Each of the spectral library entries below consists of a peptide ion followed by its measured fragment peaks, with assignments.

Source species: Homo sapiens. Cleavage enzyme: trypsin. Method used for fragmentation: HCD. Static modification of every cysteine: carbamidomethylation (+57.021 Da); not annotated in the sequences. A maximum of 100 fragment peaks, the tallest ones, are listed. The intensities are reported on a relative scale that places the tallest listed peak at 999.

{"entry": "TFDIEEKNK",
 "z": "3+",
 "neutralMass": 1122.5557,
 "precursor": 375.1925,
 "mz_array": [110.072, 116.071, 120.081, 129.053, 129.103, 130.087, 136.076, 141.103, 143.082, 145.098, 147.113, 155.082, 156.102, 158.096, 173.093, 173.129, 175.119, 176.107, 177.103, 183.113, 187.145, 201.124, 203.119, 217.098, 221.129, 226.118, 229.119, 235.109, 240.134, 241.999, 244.130, 249.123, 250.645, 256.004, 261.157, 263.103, 269.136, 272.172, 273.029, 284.010, 287.008, 301.187, 303.178, 310.177, 313.026, 315.166, 324.173, 333.186, 341.513, 352.904, 357.069, 358.068, 358.162, 359.066, 364.150, 380.715, 389.252, 427.231, 429.225, 438.228, 438.637, 438.835, 451.992, 452.239, 458.739, 462.269, 464.264, 466.502, 468.743, 472.999, 473.248, 484.201, 484.751, 490.511, 497.262, 497.511, 500.282, 502.759, 504.765, 511.517, 511.763, 516.271, 516.525, 518.297, 575.353, 591.930, 612.304, 615.316, 629.327, 630.320, 632.320, 647.337, 650.355, 667.330, 672.674, 711.328, 743.399, 760.424, 762.447, 875.448],
 "intensity_array": [37, 36, 718, 20, 362, 138, 68, 21, 24, 112, 126, 25, 23, 24, 36, 24, 66, 83, 43, 23, 40, 891, 84, 104, 999, 22, 120, 153, 81, 20, 25, 91, 77, 28, 185, 189, 30, 25, 20, 424, 35, 35, 21, 30, 280, 89, 23, 25, 42, 41, 83, 88, 30, 114, 81, 212, 142, 32, 23, 387, 25, 26, 32, 27, 36, 356, 25, 40, 21, 85, 69, 23, 76, 23, 31, 32, 67, 27, 36, 43, 323, 34, 22, 240, 319, 22, 24, 31, 199, 86, 24, 778, 58, 28, 25, 29, 31, 223, 22, 147],
 "ann": ["", "", "Imm-F", "", "y1-H2O", "y1-NH3", "", "", "", "", "y1", "", "", "", "", "", "", "", "", "", "", "internal DI-CO", "", "", "a2", "", "internal DI", "internal FD-CO", "", "", "y2-NH3", "b2", "y4-H2O²⁺", "", "y2", "internal FD", "", "", "", "", "", "", "", "", "", "y5-H2O²⁺", "y5²⁺", "", "y8³⁺", "", "", "", "internal DIE", "", "b3", "y6²⁺", "y3", "", "y7-H2O²⁺", "y7²⁺", "", "", "", "", "", "", "", "", "", "", "", "", "", "", "", "", "y4-H2O", "y8-H2O²⁺", "", "", "y8²⁺", "", "", "y4", "", "", "", "", "y5-H2O", "", "", "y5", "", "", "", "", "y6-NH3", "y6", "", "y7"]}
Reliability: 99%